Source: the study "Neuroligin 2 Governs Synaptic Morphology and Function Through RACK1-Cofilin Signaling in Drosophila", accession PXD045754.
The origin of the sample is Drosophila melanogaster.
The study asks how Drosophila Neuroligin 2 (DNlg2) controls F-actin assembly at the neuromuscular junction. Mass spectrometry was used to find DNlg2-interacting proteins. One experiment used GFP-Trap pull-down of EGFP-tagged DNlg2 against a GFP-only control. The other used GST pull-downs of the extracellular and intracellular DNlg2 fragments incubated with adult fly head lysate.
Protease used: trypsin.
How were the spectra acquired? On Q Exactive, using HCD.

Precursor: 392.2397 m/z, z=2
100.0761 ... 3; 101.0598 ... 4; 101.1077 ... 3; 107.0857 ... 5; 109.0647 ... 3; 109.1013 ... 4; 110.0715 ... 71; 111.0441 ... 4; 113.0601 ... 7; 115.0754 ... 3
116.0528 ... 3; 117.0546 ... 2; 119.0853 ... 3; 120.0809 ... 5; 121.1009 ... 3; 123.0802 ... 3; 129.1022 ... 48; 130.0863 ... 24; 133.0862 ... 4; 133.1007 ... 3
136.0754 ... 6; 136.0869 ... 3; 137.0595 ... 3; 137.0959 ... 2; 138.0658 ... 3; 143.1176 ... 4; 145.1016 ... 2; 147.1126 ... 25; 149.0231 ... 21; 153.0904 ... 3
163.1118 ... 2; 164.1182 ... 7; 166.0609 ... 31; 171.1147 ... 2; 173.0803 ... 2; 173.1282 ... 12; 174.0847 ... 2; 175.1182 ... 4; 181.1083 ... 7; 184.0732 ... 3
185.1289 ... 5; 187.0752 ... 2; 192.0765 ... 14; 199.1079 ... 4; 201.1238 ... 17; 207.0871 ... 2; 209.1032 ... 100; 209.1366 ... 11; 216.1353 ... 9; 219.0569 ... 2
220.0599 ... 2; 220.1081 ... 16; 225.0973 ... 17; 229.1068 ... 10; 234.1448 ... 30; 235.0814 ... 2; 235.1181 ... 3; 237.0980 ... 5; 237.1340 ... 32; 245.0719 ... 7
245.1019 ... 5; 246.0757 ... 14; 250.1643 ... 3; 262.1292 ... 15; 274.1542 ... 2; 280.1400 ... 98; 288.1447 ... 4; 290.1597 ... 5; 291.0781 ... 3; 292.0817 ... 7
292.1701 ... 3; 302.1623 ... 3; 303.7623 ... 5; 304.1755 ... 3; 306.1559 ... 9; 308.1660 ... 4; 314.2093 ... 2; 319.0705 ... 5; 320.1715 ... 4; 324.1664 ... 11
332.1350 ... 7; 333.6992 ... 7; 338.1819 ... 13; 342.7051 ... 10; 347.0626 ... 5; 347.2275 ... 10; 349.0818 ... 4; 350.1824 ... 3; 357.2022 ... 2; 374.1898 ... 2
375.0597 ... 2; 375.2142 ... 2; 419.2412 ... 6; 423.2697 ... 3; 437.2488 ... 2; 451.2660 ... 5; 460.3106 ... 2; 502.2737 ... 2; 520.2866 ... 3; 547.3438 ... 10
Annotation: y1 at 147.1126 | y2 at 234.1448 | y3 at 347.2275 | y4 at 460.3106 | y5 at 547.3438 | y6++ at 342.7051 | b2 at 237.1340 | b3 at 324.1664 | b4 at 437.2488 | y1-H2O at 129.1022 | y1-NH3 at 130.0863 | y2-H2O at 216.1353 | y6-H2O++ at 333.6992 | b3-H2O at 306.1559 | b4-H2O at 419.2412 | a2 at 209.1366 | internal SII at 314.2093 | internal HSI-H2O at 320.1715 | internal HSI at 338.1819 | internal HSII at 451.2660 | immonium K at 101.1077 | immonium H at 110.0715
Candidates, best first: {"VHSIISK": "99%"}
Modified residues: none; Calculated mass: 782.4650 Da; Explained intensity: 36%; Bond coverage: 6 of 6; Organism: Drosophila melanogaster; Observed mass: 782.465 Da